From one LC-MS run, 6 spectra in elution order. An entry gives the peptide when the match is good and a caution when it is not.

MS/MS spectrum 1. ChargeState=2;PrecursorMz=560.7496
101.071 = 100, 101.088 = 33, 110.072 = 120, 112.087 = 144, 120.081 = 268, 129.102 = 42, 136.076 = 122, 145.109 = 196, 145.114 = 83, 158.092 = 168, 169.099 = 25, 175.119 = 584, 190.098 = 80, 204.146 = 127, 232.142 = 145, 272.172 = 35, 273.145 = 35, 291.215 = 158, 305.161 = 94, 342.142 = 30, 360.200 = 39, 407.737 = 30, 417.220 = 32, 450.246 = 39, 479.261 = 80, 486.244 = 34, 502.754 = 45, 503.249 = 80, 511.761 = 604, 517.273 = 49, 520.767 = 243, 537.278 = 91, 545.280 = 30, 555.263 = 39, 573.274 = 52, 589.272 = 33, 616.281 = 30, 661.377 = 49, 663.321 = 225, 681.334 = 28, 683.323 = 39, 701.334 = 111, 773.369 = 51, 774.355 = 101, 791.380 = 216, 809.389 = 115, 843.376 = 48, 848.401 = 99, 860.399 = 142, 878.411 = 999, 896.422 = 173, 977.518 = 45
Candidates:
  [iTRAQ4plex]-SQGS[Phospho]SQFR (95%)
Error: +1.3 ppm
Intensity explained: 51%
Bond coverage: 6 of 7
Observed mass: 1119.485 Da
Interpreted peaks:
101.071 = 100 imm Q, 101.088 = 33 n/a, 110.072 = 120 n/a, 112.087 = 144 imm R-NH3, 120.081 = 268 imm F, 129.102 = 42 n/a, 136.076 = 122 n/a, 145.109 = 196 intact tag, 145.114 = 83 n/a, 158.092 = 168 y(1)-NH3, 169.099 = 25 n/a, 175.119 = 584 y(1), 190.098 = 80 n/a, 204.146 = 127 a(1), 232.142 = 145 b(1), 272.172 = 35 n/a, 273.145 = 35 n/a, 291.215 = 158 n/a, 305.161 = 94 y(2)-NH3, 342.142 = 30 n/a, 360.200 = 39 b(2), 407.737 = 30 n/a, 417.220 = 32 b(3), 450.246 = 39 y(3), 479.261 = 80 n/a, 486.244 = 34 b(4)-H3PO4, 502.754 = 45 n/a, 503.249 = 80 n/a, 511.761 = 604 prec-H3PO4²⁺, 517.273 = 49 n/a, 520.767 = 243 n/a, 537.278 = 91 y(4), 545.280 = 30 n/a, 555.263 = 39 n/a, 573.274 = 52 b(5)-H3PO4, 589.272 = 33 n/a, 616.281 = 30 n/a, 661.377 = 49 n/a, 663.321 = 225 y(6)-H3PO4, 681.334 = 28 n/a, 683.323 = 39 n/a, 701.334 = 111 b(6)-H3PO4, 773.369 = 51 n/a, 774.355 = 101 n/a, 791.380 = 216 y(7)-H3PO4, 809.389 = 115 n/a, 843.376 = 48 n/a, 848.401 = 99 b(7)-H3PO4, 860.399 = 142 n/a, 878.411 = 999 n/a, 896.422 = 173 n/a, 977.518 = 45 n/a

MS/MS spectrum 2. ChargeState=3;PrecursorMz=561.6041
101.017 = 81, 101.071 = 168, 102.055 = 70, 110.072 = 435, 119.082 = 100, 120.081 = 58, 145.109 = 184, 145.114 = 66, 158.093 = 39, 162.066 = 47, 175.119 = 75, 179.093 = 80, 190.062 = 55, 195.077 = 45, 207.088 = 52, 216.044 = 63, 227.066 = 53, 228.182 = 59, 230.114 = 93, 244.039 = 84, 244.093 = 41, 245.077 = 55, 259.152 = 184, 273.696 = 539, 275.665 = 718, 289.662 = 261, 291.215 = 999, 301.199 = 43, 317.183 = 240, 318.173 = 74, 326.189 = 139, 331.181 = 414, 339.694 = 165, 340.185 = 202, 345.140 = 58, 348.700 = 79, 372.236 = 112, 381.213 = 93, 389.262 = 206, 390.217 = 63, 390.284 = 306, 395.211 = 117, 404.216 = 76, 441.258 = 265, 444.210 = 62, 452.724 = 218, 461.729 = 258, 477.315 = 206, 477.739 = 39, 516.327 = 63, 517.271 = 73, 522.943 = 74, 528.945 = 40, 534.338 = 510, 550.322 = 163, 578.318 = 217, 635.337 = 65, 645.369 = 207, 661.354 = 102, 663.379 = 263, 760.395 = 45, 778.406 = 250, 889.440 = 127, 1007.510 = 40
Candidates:
  [iTRAQ4plex]-NLS[Phospho]HTQDEGSVK[iTRAQ4plex] (99%)
Error: -0.7 ppm
Intensity explained: 56%
Bond coverage: 9 of 11
Observed mass: 1681.790 Da
Interpreted peaks:
101.017 = 81 n/a, 101.071 = 168 imm Q, 102.055 = 70 imm E, 110.072 = 435 imm H, 119.082 = 100 n/a, 120.081 = 58 n/a, 145.109 = 184 intact tag, 145.114 = 66 n/a, 158.093 = 39 n/a, 162.066 = 47 n/a, 175.119 = 75 n/a, 179.093 = 80 n/a, 190.062 = 55 n/a, 195.077 = 45 n/a, 207.088 = 52 n/a, 216.044 = 63 n/a, 227.066 = 53 internal DE-H2O, 228.182 = 59 n/a, 230.114 = 93 internal TQ, 244.039 = 84 n/a, 244.093 = 41 internal QD, 245.077 = 55 internal DE, 259.152 = 184 b(1), 273.696 = 539 n/a, 275.665 = 718 n/a, 289.662 = 261 b(4)-H3PO4²⁺, 291.215 = 999 y(1), 301.199 = 43 n/a, 317.183 = 240 n/a, 318.173 = 74 n/a, 326.189 = 139 n/a, 331.181 = 414 n/a, 339.694 = 165 n/a, 340.185 = 202 b(5)-H3PO4²⁺, 345.140 = 58 internal TQD, 348.700 = 79 n/a, 372.236 = 112 b(2), 381.213 = 93 n/a, 389.262 = 206 n/a, 390.217 = 63 n/a, 390.284 = 306 y(2), 395.211 = 117 n/a, 404.216 = 76 b(6)-H3PO4²⁺, 441.258 = 265 b(3)-H3PO4, 444.210 = 62 n/a, 452.724 = 218 n/a, 461.729 = 258 b(7)-H3PO4²⁺, 477.315 = 206 y(3), 477.739 = 39 n/a, 516.327 = 63 y(4)-H2O, 517.271 = 73 n/a, 522.943 = 74 n/a, 528.945 = 40 prec-H3PO4³⁺, 534.338 = 510 y(4), 550.322 = 163 n/a, 578.318 = 217 b(4)-H3PO4, 635.337 = 65 n/a, 645.369 = 207 y(5)-H2O, 661.354 = 102 n/a, 663.379 = 263 y(5), 760.395 = 45 y(6)-H2O, 778.406 = 250 y(6), 889.440 = 127 y(7)-NH3, 1007.510 = 40 y(8)

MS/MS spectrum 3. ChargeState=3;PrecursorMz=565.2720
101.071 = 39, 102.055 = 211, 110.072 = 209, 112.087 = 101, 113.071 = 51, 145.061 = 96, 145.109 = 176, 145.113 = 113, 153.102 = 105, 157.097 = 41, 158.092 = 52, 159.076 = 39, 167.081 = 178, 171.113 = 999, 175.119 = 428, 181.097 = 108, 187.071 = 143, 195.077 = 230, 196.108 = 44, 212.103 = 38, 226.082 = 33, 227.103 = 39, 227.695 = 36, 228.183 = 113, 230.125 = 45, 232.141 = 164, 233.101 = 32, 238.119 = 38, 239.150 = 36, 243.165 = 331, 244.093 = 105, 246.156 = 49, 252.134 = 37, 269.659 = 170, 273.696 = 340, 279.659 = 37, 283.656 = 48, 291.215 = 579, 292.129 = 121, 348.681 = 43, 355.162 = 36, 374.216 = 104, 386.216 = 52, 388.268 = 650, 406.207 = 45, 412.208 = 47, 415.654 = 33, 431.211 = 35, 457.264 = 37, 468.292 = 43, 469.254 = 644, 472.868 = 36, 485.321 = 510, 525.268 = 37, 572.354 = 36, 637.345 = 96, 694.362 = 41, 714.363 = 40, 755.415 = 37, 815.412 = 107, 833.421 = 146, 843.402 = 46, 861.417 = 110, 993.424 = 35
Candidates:
  [iTRAQ4plex]-SPGT[Phospho]PAGEGSGSPPK[iTRAQ4plex] (99%)
Error: -1.3 ppm
Intensity explained: 43%
Bond coverage: 6 of 14
Observed mass: 1692.794 Da
Interpreted peaks:
101.071 = 39 n/a, 102.055 = 211 imm E, 110.072 = 209 n/a, 112.087 = 101 n/a, 113.071 = 51 n/a, 145.061 = 96 n/a, 145.109 = 176 intact tag, 145.113 = 113 n/a, 153.102 = 105 n/a, 157.097 = 41 n/a, 158.092 = 52 n/a, 159.076 = 39 n/a, 167.081 = 178 n/a, 171.113 = 999 n/a, 175.119 = 428 n/a, 181.097 = 108 n/a, 187.071 = 143 n/a, 195.077 = 230 n/a, 196.108 = 44 n/a, 212.103 = 38 n/a, 226.082 = 33 internal GEG-H2O, 227.103 = 39 n/a, 227.695 = 36 n/a, 228.183 = 113 n/a, 230.125 = 45 n/a, 232.141 = 164 b(1), 233.101 = 32 n/a, 238.119 = 38 n/a, 239.150 = 36 n/a, 243.165 = 331 y(3)²⁺, 244.093 = 105 internal GEG, 246.156 = 49 n/a, 252.134 = 37 n/a, 269.659 = 170 n/a, 273.696 = 340 n/a, 279.659 = 37 n/a, 283.656 = 48 n/a, 291.215 = 579 y(1), 292.129 = 121 n/a, 348.681 = 43 n/a, 355.162 = 36 internal PAGE, 374.216 = 104 n/a, 386.216 = 52 b(3), 388.268 = 650 y(2), 406.207 = 45 n/a, 412.208 = 47 n/a, 415.654 = 33 n/a, 431.211 = 35 n/a, 457.264 = 37 n/a, 468.292 = 43 y(3)-NH3, 469.254 = 644 b(4)-H3PO4, 472.868 = 36 n/a, 485.321 = 510 y(3), 525.268 = 37 n/a, 572.354 = 36 y(4), 637.345 = 96 b(6)-H3PO4, 694.362 = 41 b(7)-H3PO4, 714.363 = 40 n/a, 755.415 = 37 y(7)-H2O, 815.412 = 107 n/a, 833.421 = 146 n/a, 843.402 = 46 n/a, 861.417 = 110 n/a, 993.424 = 35 n/a

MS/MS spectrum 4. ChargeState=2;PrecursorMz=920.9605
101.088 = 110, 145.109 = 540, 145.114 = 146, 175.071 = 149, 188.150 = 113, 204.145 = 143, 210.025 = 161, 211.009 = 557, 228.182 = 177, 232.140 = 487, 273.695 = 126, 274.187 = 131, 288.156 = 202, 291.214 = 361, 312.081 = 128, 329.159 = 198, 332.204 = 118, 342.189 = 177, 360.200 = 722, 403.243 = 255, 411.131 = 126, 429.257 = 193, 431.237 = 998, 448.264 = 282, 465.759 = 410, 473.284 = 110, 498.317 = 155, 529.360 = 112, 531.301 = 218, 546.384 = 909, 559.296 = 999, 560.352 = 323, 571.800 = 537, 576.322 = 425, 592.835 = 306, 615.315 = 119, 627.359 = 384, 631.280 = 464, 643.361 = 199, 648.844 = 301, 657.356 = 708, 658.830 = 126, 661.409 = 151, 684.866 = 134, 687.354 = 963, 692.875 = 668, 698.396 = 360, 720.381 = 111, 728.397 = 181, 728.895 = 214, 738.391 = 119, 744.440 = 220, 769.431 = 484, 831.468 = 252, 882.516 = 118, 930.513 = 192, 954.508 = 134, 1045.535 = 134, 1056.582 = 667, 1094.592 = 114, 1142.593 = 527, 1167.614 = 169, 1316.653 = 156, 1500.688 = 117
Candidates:
  [iTRAQ4plex]-SQAQQPQK[iTRAQ4plex]EAALS[Phospho]S (90%)
  [iTRAQ4plex]-SQAQQPQK[iTRAQ4plex]EAALSS[Phospho] (10%)
Error: +5.1 ppm
Intensity explained: 55%
Bond coverage: 9 of 13
Observed mass: 1839.906 Da
Interpreted peaks (best match):
101.088 = 110 n/a, 145.109 = 540 intact tag, 145.114 = 146 n/a, 175.071 = 149 y(2)-H3PO4, 188.150 = 113 n/a, 204.145 = 143 a(1), 210.025 = 161 n/a, 211.009 = 557 n/a, 228.182 = 177 n/a, 232.140 = 487 b(1), 273.695 = 126 n/a, 274.187 = 131 n/a, 288.156 = 202 y(3)-H3PO4, 291.214 = 361 n/a, 312.081 = 128 n/a, 329.159 = 198 n/a, 332.204 = 118 a(2), 342.189 = 177 b(2)-H2O, 360.200 = 722 b(2), 403.243 = 255 a(3), 411.131 = 126 n/a, 429.257 = 193 n/a, 431.237 = 998 b(3), 448.264 = 282 n/a, 465.759 = 410 n/a, 473.284 = 110 internal K[iTRAQ4plex]EA, 498.317 = 155 internal PQK[iTRAQ4plex], 529.360 = 112 n/a, 531.301 = 218 a(4), 546.384 = 909 n/a, 559.296 = 999 b(4), 560.352 = 323 n/a, 571.800 = 537 n/a, 576.322 = 425 n/a, 592.835 = 306 b(8)²⁺, 615.315 = 119 n/a, 627.359 = 384 internal PQK[iTRAQ4plex]E, 631.280 = 464 n/a, 643.361 = 199 n/a, 648.844 = 301 b(9)-NH3²⁺, 657.356 = 708 b(9)²⁺, 658.830 = 126 n/a, 661.409 = 151 n/a, 684.866 = 134 n/a, 687.354 = 963 b(5), 692.875 = 668 b(10)²⁺, 698.396 = 360 internal PQK[iTRAQ4plex]EA, 720.381 = 111 n/a, 728.397 = 181 b(11)²⁺, 728.895 = 214 b(11)²⁺ M+1, 738.391 = 119 n/a, 744.440 = 220 n/a, 769.431 = 484 internal PQK[iTRAQ4plex]EAA, 831.468 = 252 y(7)-H3PO4, 882.516 = 118 n/a, 930.513 = 192 n/a, 954.508 = 134 n/a, 1045.535 = 134 n/a, 1056.582 = 667 y(9)-H3PO4, 1094.592 = 114 n/a, 1142.593 = 527 n/a, 1167.614 = 169 n/a, 1316.653 = 156 n/a, 1500.688 = 117 n/a

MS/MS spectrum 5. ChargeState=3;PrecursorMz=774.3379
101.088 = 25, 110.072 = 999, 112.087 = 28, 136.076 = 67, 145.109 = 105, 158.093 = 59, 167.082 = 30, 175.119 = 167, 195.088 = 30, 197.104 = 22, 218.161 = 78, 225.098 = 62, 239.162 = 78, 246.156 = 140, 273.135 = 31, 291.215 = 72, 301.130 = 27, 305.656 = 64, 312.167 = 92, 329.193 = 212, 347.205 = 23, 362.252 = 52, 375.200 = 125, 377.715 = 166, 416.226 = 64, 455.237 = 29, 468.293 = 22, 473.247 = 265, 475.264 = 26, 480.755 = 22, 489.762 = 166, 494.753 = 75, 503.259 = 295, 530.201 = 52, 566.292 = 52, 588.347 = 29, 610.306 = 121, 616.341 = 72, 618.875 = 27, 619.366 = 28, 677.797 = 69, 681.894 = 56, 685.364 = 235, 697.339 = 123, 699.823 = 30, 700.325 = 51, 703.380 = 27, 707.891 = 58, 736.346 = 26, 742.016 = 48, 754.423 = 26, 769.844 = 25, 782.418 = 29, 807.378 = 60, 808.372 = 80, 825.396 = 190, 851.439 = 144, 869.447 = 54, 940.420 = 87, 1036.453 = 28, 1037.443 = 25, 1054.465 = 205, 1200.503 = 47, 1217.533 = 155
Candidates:
  [iTRAQ4plex]-TEQLS[Phospho]PSHYNDQSHGSPGR (90%)
  [iTRAQ4plex]-TEQLSPS[Phospho]HYNDQSHGSPGR (5%)
Error: -3.1 ppm
Intensity explained: 80%
Bond coverage: 16 of 18
Observed mass: 2319.992 Da
Interpreted peaks (best match):
101.088 = 25 n/a, 110.072 = 999 imm H, 112.087 = 28 imm R-NH3, 136.076 = 67 imm Y, 145.109 = 105 intact tag, 158.093 = 59 y(1)-NH3, 167.082 = 30 n/a, 175.119 = 167 y(1), 195.088 = 30 internal HG, 197.104 = 22 internal SH-CO, 218.161 = 78 a(1), 225.098 = 62 internal SH, 239.162 = 78 n/a, 246.156 = 140 b(1), 273.135 = 31 internal HY-CO, 291.215 = 72 n/a, 301.130 = 27 internal HY, 305.656 = 64 y(6)²⁺, 312.167 = 92 y(3)-NH3, 329.193 = 212 y(3), 347.205 = 23 a(2), 362.252 = 52 n/a, 375.200 = 125 b(2), 377.715 = 166 n/a, 416.226 = 64 y(4), 455.237 = 29 y(5)-H2O, 468.293 = 22 n/a, 473.247 = 265 y(5), 475.264 = 26 a(3), 480.755 = 22 n/a, 489.762 = 166 n/a, 494.753 = 75 n/a, 503.259 = 295 b(3), 530.201 = 52 internal HYND, 566.292 = 52 n/a, 588.347 = 29 a(4), 610.306 = 121 y(6), 616.341 = 72 b(4), 618.875 = 27 n/a, 619.366 = 28 n/a, 677.797 = 69 y(12)²⁺, 681.894 = 56 n/a, 685.364 = 235 b(5)-H3PO4, 697.339 = 123 y(7), 699.823 = 30 b(11)-H3PO4²⁺, 700.325 = 51 b(11)-H3PO4²⁺ M+1, 703.380 = 27 n/a, 707.891 = 58 n/a, 736.346 = 26 n/a, 742.016 = 48 n/a, 754.423 = 26 n/a, 769.844 = 25 y(14)²⁺, 782.418 = 29 b(6)-H3PO4, 807.378 = 60 y(8)-H2O, 808.372 = 80 y(8)-NH3, 825.396 = 190 y(8), 851.439 = 144 n/a, 869.447 = 54 b(7)-H3PO4, 940.420 = 87 y(9), 1036.453 = 28 y(10)-H2O, 1037.443 = 25 y(10)-NH3, 1054.465 = 205 y(10), 1200.503 = 47 y(11)-NH3, 1217.533 = 155 y(11)

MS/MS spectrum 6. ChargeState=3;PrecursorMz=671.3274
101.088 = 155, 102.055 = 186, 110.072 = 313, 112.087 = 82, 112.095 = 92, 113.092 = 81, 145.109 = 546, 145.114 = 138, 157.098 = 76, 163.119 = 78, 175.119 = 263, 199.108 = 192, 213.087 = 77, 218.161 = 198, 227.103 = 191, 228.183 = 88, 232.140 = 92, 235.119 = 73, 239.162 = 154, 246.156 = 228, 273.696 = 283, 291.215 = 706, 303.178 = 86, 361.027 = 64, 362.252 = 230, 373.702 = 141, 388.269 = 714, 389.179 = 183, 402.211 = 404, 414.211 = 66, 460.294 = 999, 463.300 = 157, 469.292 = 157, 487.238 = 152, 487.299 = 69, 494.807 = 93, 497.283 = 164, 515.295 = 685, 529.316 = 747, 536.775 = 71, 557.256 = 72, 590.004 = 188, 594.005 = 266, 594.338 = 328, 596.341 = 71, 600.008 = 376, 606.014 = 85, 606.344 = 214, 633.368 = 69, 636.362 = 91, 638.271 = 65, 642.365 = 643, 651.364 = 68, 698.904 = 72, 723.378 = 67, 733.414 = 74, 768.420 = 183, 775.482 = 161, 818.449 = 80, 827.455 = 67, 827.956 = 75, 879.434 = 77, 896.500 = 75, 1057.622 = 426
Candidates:
  [iTRAQ4plex]-TSS[Phospho]LPESS[Phospho]PSK[iTRAQ4plex]TAK[iTRAQ4plex] (60%)
  [iTRAQ4plex]-TS[Phospho]SLPESS[Phospho]PSK[iTRAQ4plex]TAK[iTRAQ4plex] (30%)
  [iTRAQ4plex]-TSS[Phospho]LPES[Phospho]SPSK[iTRAQ4plex]TAK[iTRAQ4plex] (5%)
Observed mass: 2010.960 Da
Interpreted peaks (best match):
101.088 = 155 n/a, 102.055 = 186 imm E, 110.072 = 313 n/a, 112.087 = 82 n/a, 112.095 = 92 n/a, 113.092 = 81 n/a, 145.109 = 546 intact tag, 145.114 = 138 n/a, 157.098 = 76 n/a, 163.119 = 78 n/a, 175.119 = 263 n/a, 199.108 = 192 n/a, 213.087 = 77 n/a, 218.161 = 198 a(1), 227.103 = 191 n/a, 228.183 = 88 n/a, 232.140 = 92 n/a, 235.119 = 73 n/a, 239.162 = 154 n/a, 246.156 = 228 b(1), 273.696 = 283 n/a, 291.215 = 706 y(1), 303.178 = 86 n/a, 361.027 = 64 n/a, 362.252 = 230 y(2), 373.702 = 141 n/a, 388.269 = 714 n/a, 389.179 = 183 n/a, 402.211 = 404 b(3)-H3PO4, 414.211 = 66 n/a, 460.294 = 999 y(6)²⁺, 463.300 = 157 y(3), 469.292 = 157 n/a, 487.238 = 152 n/a, 487.299 = 69 n/a, 494.807 = 93 y(7)-H3PO4²⁺, 497.283 = 164 n/a, 515.295 = 685 b(4)-H3PO4, 529.316 = 747 n/a, 536.775 = 71 n/a, 557.256 = 72 n/a, 590.004 = 188 n/a, 594.005 = 266 n/a, 594.338 = 328 n/a, 596.341 = 71 n/a, 600.008 = 376 n/a, 606.014 = 85 n/a, 606.344 = 214 n/a, 633.368 = 69 n/a, 636.362 = 91 n/a, 638.271 = 65 n/a, 642.365 = 643 n/a, 651.364 = 68 y(10)-H3PO4²⁺, 698.904 = 72 n/a, 723.378 = 67 n/a, 733.414 = 74 n/a, 768.420 = 183 n/a, 775.482 = 161 n/a, 818.449 = 80 n/a, 827.455 = 67 n/a, 827.956 = 75 n/a, 879.434 = 77 n/a, 896.500 = 75 n/a, 1057.622 = 426 n/a

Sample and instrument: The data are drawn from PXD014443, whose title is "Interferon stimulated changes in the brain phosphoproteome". This one is from Mus musculus. Sample conditions: material: primary astrocytes; extract: singly phosphorylated peptides; fraction: 2. The peptides come from proteins digested with trypsin. Spectrometer: Q Exactive.